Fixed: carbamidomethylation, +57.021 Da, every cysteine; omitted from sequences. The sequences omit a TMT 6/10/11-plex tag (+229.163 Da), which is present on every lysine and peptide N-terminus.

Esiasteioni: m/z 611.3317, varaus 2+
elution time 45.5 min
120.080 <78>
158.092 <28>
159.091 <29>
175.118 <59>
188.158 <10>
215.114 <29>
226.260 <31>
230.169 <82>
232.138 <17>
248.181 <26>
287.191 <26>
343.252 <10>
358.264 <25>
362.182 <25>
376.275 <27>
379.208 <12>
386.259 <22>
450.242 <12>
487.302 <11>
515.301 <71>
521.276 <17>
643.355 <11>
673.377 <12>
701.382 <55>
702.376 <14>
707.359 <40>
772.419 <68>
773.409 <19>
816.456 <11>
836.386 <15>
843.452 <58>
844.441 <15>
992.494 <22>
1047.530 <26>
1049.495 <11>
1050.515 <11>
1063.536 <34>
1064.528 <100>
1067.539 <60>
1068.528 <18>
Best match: GVEWAAFGR (0.99)
Modifications: only the fixed ones | Molecular formula: C54[13C]4H85N14[15N]O14 | Calculated mass: 1220.6505 Da | Mass error: -1.3 ppm | Backbone bonds with an ion: 8 of 8 | Protein's organism: Homo sapiens | Order taken from the database: none
Identified fragments: imm. F (120.080), y_1-NH3 (158.092), imm. W (159.091), y_1 (175.118), y_2-NH3 (215.114), tag ion (230.169), y_2 (232.138), b_1 (287.191), a_2 (358.264), y_3-NH3 (362.182), y_3 (379.208), b_2 (386.259), y_4 (450.242), a_3 (487.302), b_3 (515.301), y_5 (521.276), b_4 (701.382), y_6 (707.359), b_5 (772.419), b_6 (843.452)

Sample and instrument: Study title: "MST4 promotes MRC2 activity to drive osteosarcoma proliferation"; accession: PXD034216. Source species: Homo sapiens. Sample conditions: strain: SaOS-2; material: osteosarcoma cells; tmt mix: MST4 overexpression and empty vector control, three replicates each. Enzymatic digestion was performed using trypsin. Instrument: Orbitrap Fusion (fragmentation by HCD).